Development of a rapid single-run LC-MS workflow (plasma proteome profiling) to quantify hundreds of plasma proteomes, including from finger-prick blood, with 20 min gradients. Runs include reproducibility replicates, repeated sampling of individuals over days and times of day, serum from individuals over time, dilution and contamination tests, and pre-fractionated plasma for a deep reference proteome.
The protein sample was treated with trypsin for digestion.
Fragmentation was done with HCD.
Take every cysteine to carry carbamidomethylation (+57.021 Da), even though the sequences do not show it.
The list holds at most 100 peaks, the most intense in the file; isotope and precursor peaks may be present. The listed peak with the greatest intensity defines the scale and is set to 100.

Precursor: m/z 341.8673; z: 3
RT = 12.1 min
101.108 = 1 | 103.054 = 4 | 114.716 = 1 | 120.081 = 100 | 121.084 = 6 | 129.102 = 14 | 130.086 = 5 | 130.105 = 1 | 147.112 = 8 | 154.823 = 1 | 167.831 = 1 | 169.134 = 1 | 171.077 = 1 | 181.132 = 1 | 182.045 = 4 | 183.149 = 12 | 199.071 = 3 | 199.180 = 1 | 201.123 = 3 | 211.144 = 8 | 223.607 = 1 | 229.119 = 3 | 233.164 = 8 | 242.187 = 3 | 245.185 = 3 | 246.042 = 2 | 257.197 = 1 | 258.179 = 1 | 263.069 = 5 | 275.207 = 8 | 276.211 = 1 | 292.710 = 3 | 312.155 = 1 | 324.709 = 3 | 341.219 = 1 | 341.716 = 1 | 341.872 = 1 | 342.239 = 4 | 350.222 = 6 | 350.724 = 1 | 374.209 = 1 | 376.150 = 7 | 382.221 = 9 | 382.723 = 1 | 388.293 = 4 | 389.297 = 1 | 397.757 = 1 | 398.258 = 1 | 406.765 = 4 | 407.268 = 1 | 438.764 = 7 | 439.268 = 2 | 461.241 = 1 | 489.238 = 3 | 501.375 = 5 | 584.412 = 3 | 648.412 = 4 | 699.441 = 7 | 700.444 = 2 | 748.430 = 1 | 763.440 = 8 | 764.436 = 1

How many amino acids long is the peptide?
8 residues.

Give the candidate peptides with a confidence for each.
FLDM[Oxidation]LIKK
Est. probability: 99%
Next best: none

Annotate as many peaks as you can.
101.108 imm(K), 120.081 imm(F), 121.084 imm(F) isotope, 129.102 y1-H2O, 130.086 y1-NH3, 130.105 y1-H2O isotope, 147.112 y1, 201.123 int LD-CO, 229.119 int LD, 233.164 a2, 242.187 int IK, 257.197 y2-H2O, 258.179 y2-NH3, 263.069 int DM[Oxidation], 275.207 y2, 276.211 y2 isotope, 292.710 y5-CH4SO++, 324.709 y5++, 350.222 y6-CH4SO++, 350.724 y6-CH4SO++ isotope, 374.209 int M[Oxidation]LI, 376.150 int LDM[Oxidation], 382.221 y6++, 382.723 y6++ isotope, 388.293 y3, 389.297 y3 isotope, 406.765 y7-CH4SO++, 407.268 y7-CH4SO++ isotope, 438.764 y7++, 439.268 y7++ isotope, 489.238 int LDM[Oxidation]L, 501.375 y4, 584.412 y5-CH4SO, 648.412 y5, 699.441 y6-CH4SO, 700.444 y6-CH4SO isotope, 763.440 y6, 764.436 y6 isotope

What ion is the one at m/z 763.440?
Ion: y6. m/z: 763.440. Corresponds to the last 6 residues (DMLIKK), charge 1+.